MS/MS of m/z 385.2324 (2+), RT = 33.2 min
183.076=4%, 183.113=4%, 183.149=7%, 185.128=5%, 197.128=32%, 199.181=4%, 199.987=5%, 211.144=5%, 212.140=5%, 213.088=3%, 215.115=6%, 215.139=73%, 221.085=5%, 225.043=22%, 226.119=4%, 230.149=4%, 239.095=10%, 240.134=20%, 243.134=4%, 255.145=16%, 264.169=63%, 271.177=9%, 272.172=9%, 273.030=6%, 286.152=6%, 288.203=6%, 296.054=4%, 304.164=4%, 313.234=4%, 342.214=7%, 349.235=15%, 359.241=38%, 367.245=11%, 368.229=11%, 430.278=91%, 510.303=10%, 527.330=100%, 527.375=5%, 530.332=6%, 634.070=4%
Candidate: ELPAALR
How sure: strong, 95%
Precursor mass error: +1.1 ppm | Share of listed intensity explained: 68% | Protein: ABC transporter, periplasmic substrate-binding protein (CT0930, Q8KDW4) | Protein's organism: Chlorobaculum tepidum | Measured neutral mass: 768.450 Da | Order not shown by the fragments: E1-L2, L6-R7
Peak labels: 527.330 -> y5; 430.278 -> y4; 215.139 -> a2; 264.169 -> y5^2; 359.241 -> y3; 240.134 -> PAA internal; 510.303 -> y5-17; 271.177 -> y2-17; 183.149 -> LP-28 internal; 342.214 -> y3-17; 288.203 -> y2; 211.144 -> LP internal; 185.128 -> AL internal; 243.134 -> b2

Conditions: Organism(s): Chlorobaculum tepidum TLS. Digestion enzyme: trypsin. Ions fragmented via HCD.